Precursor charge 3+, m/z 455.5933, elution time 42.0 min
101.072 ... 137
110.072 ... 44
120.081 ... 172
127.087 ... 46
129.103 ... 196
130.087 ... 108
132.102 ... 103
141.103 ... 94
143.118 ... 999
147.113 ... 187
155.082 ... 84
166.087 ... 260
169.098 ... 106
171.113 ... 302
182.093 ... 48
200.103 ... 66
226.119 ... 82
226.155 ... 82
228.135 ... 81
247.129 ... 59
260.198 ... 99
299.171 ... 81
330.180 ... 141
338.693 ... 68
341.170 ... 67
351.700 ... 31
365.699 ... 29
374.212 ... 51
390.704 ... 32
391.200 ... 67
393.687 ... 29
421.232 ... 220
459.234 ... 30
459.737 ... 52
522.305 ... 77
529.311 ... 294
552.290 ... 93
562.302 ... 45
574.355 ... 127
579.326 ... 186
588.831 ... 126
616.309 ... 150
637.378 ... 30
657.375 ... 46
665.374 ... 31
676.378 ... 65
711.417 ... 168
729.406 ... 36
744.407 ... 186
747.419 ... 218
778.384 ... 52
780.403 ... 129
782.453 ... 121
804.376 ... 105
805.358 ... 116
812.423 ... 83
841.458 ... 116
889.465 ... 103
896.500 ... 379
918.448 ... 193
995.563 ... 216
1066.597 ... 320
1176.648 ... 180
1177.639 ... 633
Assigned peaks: y1 at 147.11 | y2 at 260.20 | y5 at 574.36 | y6 at 711.42 | y7 at 782.45 | y8 at 896.50 | y9 at 995.56 | y10 at 1066.60 | b2 at 171.11 | b3 at 299.17 | y1-18 at 129.10 | y1-17 at 130.09 | y11-18 at 1176.65 | y11-17 at 1177.64 | y11-18(2+) at 588.83 | a2 at 143.12 | int. QA at 200.10 | int. VQ at 228.14 | Q immonium at 101.07 | H immonium at 110.07
Match: AVQAVNAHSNILK
P(correct): 99%
Could also be: nothing close
Molecular formula: C59H101N19O18 | Monoisotopic mass: 1363.7572 Da | Share of listed intensity explained: 51% | Protein: MICOS complex subunit MIC60 (IMMT, Q16891) | Position in protein: 245-257

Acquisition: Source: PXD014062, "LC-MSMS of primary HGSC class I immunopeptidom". The sample was sourced from Homo sapiens. Sample details: material: ovarian tumor tissue; clinical group: high-grade serous ovarian carcinoma; extract: MHC class I immunoprecipitated peptides (W6/32). Note that the peptides were measured with no protease digestion. MS/MS acquired on Q Exactive HF.